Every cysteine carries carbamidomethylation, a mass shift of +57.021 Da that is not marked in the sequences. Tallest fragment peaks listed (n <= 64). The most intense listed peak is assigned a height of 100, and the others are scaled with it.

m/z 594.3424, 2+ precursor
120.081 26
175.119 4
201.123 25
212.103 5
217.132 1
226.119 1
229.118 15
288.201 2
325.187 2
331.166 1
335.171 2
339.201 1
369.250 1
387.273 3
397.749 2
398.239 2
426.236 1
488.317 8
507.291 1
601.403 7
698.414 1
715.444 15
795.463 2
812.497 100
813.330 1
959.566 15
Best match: DLFPNLTVIR, confident
Elemental formula: C55H90N14O15 | Share of listed intensity explained: 96% | Bonds covered: 8 of 9 | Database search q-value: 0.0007 | Order not fixed by the main ion series: D1-L2
Annotated peaks:
812.497 y_7+
120.081 Imm-F
201.123 a_2+
229.118 b_2+
959.566 y_8+
715.444 y_6+
488.317 y_4+
601.403 y_5+
212.103 int(PN)
175.119 y_1+
387.273 y_3+
325.187 int(PNL)
398.239 y_7-NH3++
288.201 y_2+
397.749 y_7-H2O++
795.463 y_7-NH3+
426.236 int(PNLT)
698.414 y_6-NH3+

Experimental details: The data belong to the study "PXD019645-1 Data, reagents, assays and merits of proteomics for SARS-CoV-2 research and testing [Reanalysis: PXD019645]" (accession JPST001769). Protease used: trypsin. The instrument in this experiment was Orbitrap Fusion Lumos.